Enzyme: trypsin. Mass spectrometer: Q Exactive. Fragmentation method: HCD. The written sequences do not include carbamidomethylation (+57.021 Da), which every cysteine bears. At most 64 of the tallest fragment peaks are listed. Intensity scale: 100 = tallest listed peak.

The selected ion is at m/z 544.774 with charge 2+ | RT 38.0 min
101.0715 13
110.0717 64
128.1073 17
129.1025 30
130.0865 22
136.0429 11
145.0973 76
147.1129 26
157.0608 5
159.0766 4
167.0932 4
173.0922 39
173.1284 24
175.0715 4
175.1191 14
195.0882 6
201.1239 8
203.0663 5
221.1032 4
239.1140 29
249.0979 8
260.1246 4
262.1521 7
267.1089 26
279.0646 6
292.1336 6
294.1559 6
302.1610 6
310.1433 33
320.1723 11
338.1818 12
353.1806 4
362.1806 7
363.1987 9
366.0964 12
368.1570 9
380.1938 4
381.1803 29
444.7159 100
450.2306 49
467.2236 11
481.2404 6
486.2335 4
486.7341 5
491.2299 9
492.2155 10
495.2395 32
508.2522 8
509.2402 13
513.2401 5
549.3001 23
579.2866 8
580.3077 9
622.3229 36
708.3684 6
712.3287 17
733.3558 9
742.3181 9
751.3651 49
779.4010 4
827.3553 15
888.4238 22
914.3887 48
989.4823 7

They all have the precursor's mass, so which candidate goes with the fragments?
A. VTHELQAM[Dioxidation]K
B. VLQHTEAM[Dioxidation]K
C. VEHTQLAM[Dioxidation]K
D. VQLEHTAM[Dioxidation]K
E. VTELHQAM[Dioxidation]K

Chosen: A (VTHELQAM[Dioxidation]K). b and y ions with a match: 15 for A, 7 for B, 9 for C, 7 for D and 13 for E.

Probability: 0.90
Fragment ions:
101.07  Q immonium
110.07  H immonium
129.10  y1-H2O
130.09  y1-NH3
147.11  y1
173.13  a2
201.12  b2
221.10  TH-H2O internal
239.11  TH internal
249.10  HE-H2O internal
267.11  HE internal
292.13  y2-H2O
310.14  y2
320.17  b3-H2O
338.18  b3
362.18  HEL-H2O internal
368.16  THE internal
380.19  HEL internal
381.18  y3
444.72  y7(2+)
467.22  b4
481.24  THEL internal
486.23  y8-H2O(2+)
486.73  y8-H2O(2+) iso1
491.23  y4-H2O
492.22  y4-NH3
495.24  y8(2+)
508.25  HELQ internal
509.24  y4
580.31  b5
622.32  y5
708.37  b6
733.36  y6-H2O
751.37  y6
779.40  b7
888.42  y7